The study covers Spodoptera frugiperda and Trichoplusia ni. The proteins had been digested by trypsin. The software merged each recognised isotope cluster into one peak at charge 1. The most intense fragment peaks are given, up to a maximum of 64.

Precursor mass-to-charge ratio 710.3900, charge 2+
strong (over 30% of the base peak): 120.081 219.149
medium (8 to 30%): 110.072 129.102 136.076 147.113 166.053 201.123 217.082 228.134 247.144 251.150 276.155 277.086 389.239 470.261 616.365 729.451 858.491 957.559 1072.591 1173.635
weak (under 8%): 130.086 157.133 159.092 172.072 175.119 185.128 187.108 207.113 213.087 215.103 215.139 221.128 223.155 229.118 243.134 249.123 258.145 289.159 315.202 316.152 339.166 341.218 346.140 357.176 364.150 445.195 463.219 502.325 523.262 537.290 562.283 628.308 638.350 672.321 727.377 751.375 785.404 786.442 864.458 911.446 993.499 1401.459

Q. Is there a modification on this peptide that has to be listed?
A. No, nothing to report.

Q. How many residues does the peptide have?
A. The peptide has 12 residues.

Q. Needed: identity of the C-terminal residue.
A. Residue: lysine (K).

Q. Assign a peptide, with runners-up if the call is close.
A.
  VFTDVEINLLEK | 99%

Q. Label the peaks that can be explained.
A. imm(F) at 120.081, y1-H2O at 129.102, y1-NH3 at 130.086, y1 at 147.113, internal-DV-CO at 187.108, internal-VE-CO at 201.123, internal-DV at 215.103, internal-EI-CO at 215.139, internal-TD at 217.082, a2 at 219.149, internal-FT-CO at 221.128, internal-IN at 228.134, internal-VE at 229.118, internal-EI at 243.134, b2 at 247.144, internal-FT at 249.123, y2-H2O at 258.145, y2 at 276.155, internal-TDV at 316.152, internal-EIN-H2O at 339.166, internal-INL at 341.218, internal-FTD-H2O at 346.140, internal-EIN at 357.176, internal-FTD at 364.150, y3 at 389.239, internal-TDVE at 445.195, b4 at 463.219, internal-EINL at 470.261, y4 at 502.325, b5 at 562.283, y5 at 616.365, y6 at 729.451, y7 at 858.491, y8 at 957.559, y9 at 1072.591, y10 at 1173.635

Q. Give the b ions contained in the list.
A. b2, b4 and b5.

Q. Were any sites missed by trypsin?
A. The peptide contains none.

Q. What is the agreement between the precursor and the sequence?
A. Against the calculated m/z of 710.3901, the error is -0.2 ppm.